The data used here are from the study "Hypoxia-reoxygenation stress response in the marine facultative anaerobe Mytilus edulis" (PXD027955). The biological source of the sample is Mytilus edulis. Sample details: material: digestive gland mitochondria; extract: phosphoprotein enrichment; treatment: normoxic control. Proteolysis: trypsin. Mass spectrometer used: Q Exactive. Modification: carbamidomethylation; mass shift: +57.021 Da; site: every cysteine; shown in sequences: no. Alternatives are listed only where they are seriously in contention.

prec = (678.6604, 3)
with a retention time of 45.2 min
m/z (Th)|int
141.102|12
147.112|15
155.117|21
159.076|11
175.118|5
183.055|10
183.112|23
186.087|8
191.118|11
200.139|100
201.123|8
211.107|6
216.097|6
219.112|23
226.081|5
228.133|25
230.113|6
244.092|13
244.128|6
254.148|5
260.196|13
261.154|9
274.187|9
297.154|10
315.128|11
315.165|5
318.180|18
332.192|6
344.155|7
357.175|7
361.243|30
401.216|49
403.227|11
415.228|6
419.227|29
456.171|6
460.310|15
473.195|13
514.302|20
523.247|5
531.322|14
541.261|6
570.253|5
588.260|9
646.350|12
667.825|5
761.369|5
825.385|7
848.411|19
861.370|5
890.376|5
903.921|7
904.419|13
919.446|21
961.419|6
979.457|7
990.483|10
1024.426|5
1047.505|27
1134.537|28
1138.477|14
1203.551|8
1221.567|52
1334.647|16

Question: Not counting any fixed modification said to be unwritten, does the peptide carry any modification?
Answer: Modifications to report: none.

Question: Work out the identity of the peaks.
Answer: 147.112 y1; 159.076 internal SA; 183.112 internal IS-18; 186.087 internal AN; 200.139 a2; 201.123 internal IS; 211.107 b2-17; 216.097 internal SGA; 226.081 internal NE-18; 228.133 b2; 230.113 internal SAA; 244.092 internal NE; 244.128 y2-17; 261.154 y2; 297.154 b3-18; 315.128 internal ANE; 315.165 b3; 332.192 y3; 344.155 internal SAAN; 357.175 internal NEL; 403.227 y4; 514.302 y5-17; 531.322 y5; 646.350 y6; 667.825 y14^2+; 848.411 y8; 903.921 y19^2+; 904.419 y19^2+ M+1; 919.446 y9; 990.483 y10; 1047.505 y11; 1134.537 y12; 1203.551 y13-18; 1221.567 y13; 1334.647 y14

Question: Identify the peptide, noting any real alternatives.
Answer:
- NISAANELSSGAASDDKAANK | 99%

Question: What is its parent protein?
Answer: Tyrosine-protein kinase (MEDL_6393, A0A8S3Q462), residues 45 to 65.